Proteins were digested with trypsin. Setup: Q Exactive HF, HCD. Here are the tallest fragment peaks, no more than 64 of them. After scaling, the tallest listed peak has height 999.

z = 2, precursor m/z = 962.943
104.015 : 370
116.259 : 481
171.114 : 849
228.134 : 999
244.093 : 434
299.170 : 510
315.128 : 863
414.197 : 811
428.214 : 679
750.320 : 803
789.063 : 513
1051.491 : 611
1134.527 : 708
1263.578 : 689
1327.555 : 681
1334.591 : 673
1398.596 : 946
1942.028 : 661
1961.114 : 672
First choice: VAGADIAEM[Oxidation]STLNSDEGTK - probable
Chemical formula: C77H129N21O34S; Calculated mass: 1923.8732 Da; Share of listed intensity explained: 69%; Cleavages seen: 8 of 18; Precursor neutral mass: 1923.871 Da; Termini: one end was not made by the enzyme; Order not shown by the fragments: V1-A2, E8-M9, S10-L12, N13-K19
What each peak is: 171.114 [b2]; 228.134 [b3]; 244.093 [int(GAD)]; 299.170 [b4]; 315.128 [int(AGAD)]; 414.197 [b5]; 750.320 [y7]; 1051.491 [y10]; 1134.527 [y11-CH4SO]; 1327.555 [y12]; 1334.591 [y13-CH4SO]; 1398.596 [y13]